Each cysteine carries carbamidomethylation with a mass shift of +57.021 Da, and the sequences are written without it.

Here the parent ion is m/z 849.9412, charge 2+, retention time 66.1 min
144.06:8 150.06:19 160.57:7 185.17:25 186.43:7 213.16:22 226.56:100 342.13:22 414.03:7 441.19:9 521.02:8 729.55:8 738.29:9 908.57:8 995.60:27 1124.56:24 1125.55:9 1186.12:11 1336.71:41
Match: VLLVRPETSPEDVGGM - fairly high
Precursor mass error: +1.2 ppm; Matched intensity: 42%; Cleavages seen: 4 of 15; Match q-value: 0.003; Peptide ends: one end was not made by the enzyme; Stretches of unproven order: V1-L2, L3-S9, P10-D12, V13-G15
Fragment annotation:
  150.06 y1
  213.16 b2
  995.60 b9
  1336.71 b12
  185.17 a2
  342.13 internal PED

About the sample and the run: Species of origin: Fervidobacterium gondwanense DSM 13020. Sample details: strain: DSM 13020; genome: CP126501. Peptides were generated by digestion with trypsin. Data acquired on Orbitrap Exploris 480.